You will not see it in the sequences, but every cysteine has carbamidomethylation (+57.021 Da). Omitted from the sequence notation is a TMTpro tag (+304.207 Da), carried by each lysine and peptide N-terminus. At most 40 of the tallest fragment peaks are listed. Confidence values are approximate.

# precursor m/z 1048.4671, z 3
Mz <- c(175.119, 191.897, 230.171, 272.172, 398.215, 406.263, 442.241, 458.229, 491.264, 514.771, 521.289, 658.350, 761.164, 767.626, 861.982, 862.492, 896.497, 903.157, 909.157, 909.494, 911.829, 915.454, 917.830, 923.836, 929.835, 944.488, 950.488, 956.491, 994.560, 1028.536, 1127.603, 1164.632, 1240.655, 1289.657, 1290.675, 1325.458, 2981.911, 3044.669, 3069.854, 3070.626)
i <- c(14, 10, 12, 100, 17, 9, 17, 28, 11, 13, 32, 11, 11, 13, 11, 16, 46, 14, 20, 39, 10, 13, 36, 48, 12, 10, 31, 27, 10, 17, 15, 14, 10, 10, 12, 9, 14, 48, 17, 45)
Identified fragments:
  175.119 y1
  272.172 y2
  406.263 b1
  458.229 b6++
  514.771 b7++
  521.289 b2
  658.350 b3
  861.982 b10++
  862.492 b10++ isotope
  896.497 b11-H3PO4++
  915.454 b6
  994.560 b13-H3PO4++
  1028.536 b7
  1127.603 b8
  1290.675 b9
Candidate: TDHGAEIVYKS(ph)PVVS(ph)GDT(ph)S(ph)PR
Estimated confidence: near certain
Mods: phosphorylation on S11, phosphorylation on S15, phosphorylation on T18 and phosphorylation on S19; Elemental formula: C111[13C]14H205N29[15N]4O52P4; Precursor error: +2.6 ppm; Matched intensity: 41%; Bonds covered: 10 of 20; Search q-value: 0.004; Measured neutral mass: 3142.379 Da; Order not fixed by the main ion series: G4-E6, S11-S19

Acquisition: The biological source of the sample is Mus musculus. Experimental condition: material: whole brain; time: postnatal day 21; extract: phosphopeptide immunoaffinity enrichment. Digest: trypsin. Instrument: Orbitrap Fusion; fragmentation: HCD.